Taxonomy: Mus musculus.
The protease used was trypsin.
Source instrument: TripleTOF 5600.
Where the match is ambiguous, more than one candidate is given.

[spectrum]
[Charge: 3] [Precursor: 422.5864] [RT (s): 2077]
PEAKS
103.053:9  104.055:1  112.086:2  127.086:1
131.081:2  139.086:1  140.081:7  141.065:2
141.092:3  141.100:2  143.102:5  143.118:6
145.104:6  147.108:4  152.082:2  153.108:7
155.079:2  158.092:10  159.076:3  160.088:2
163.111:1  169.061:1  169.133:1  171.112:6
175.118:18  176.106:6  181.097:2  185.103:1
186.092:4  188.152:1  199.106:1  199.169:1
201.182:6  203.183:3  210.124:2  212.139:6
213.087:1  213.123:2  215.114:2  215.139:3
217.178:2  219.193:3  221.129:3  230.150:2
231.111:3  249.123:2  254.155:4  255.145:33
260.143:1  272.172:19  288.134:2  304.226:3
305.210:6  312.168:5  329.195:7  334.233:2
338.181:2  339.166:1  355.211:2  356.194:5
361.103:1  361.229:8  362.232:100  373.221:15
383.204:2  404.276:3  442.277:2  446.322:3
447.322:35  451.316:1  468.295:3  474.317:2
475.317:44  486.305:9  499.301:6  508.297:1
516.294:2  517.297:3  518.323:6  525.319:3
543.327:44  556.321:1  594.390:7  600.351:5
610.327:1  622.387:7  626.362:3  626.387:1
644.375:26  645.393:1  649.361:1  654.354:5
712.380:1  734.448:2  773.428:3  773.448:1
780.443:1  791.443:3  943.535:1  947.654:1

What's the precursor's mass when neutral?
The value is 1264.737 Da, the product of (m/z − 1.00728) and 3.

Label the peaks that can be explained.
112.086 [imm. R-NH3] | 131.081 [internal-TG-CO] | 141.065 [internal-TG-H2O] | 143.118 [internal-GL-CO] | 158.092 [y(1)-NH3] | 159.076 [internal-TG] | 171.112 [internal-GL] | 175.118 [y(1)] | 181.097 [internal-TP-H2O] | 199.106 [internal-TP] | 215.139 [internal-LT] | 221.129 [internal-FT-CO] | 231.111 [internal-FT-H2O] | 249.123 [internal-FT] | 255.145 [y(2)-NH3] | 272.172 [y(2)] | 305.210 [whole tag] | 334.233 [a(1)] | 355.211 [y(3)-H2O] | 356.194 [y(3)-NH3] | 362.232 [b(1)] | 373.221 [y(3)] | 447.322 [a(2)] | 468.295 [y(4)-H2O] | 475.317 [b(2)] | 486.305 [y(4)] | 525.319 [y(5)-H2O] | 543.327 [y(5)] | 594.390 [a(3)] | 622.387 [b(3)] | 626.362 [y(6)-H2O] | 644.375 [y(6)] | 773.428 [y(7)-H2O] | 780.443 [b(5)] | 791.443 [y(7)]

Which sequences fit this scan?
(itraq8)-GLFTGLTPR - 0.99

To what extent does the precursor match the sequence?
Computed m/z 422.5888, giving -5.7 ppm error.

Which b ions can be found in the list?
b1, b2, b3 and b5.